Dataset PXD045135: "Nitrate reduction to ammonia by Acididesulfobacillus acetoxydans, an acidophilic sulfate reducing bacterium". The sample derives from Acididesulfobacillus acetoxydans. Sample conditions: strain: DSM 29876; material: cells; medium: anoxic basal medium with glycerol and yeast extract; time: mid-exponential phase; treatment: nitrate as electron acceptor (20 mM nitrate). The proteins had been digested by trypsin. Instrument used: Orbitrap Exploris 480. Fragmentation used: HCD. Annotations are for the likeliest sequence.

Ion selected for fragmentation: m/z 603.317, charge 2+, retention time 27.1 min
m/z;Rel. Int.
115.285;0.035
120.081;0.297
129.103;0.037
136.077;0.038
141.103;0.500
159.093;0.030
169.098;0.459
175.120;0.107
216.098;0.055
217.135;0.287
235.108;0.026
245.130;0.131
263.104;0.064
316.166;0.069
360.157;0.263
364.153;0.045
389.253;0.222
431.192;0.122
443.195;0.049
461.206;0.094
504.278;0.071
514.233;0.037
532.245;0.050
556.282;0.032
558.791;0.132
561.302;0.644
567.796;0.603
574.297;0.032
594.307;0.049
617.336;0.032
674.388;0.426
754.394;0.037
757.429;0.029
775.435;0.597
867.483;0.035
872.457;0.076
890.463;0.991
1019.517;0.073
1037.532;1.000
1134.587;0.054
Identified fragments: 175.12 y1 +R, 389.25 y3 +TL, 504.28 y4 +D, 561.30 y5 +G, 674.39 y6 +L, 775.44 y7 +T, 890.46 y8 +D, 1037.53 y9 +F, 1134.59 y10 +P, 567.80 y10(2+), 169.10 b2 +AP, 316.17 b3 +F, 431.19 b4 +D, 532.25 b5 +T, 757.43 y7-18, 872.46 y8-18, 1019.52 y9-18, 558.79 y10-18(2+), 514.23 b5-18, 141.10 a2, 594.31 precursor-18(2+), 217.14 internal PF-28, 235.11 internal FD-28, 245.13 internal PF, 263.10 internal FD, 360.16 internal PFD, 364.15 internal FDT, 461.21 internal PFDT, 120.08 imm(F)
Assignment: APFDTLGDTLR
Confidence: 99%
Next best: none
Chemical formula: C53H84N14O18; Calculated mass: 1204.6088 Da; Explained intensity: 95%; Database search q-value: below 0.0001; Protein match: Uroporphyrinogen decarboxylase (DEACI_1430, A0A8S0XW31); Position in protein: 190-200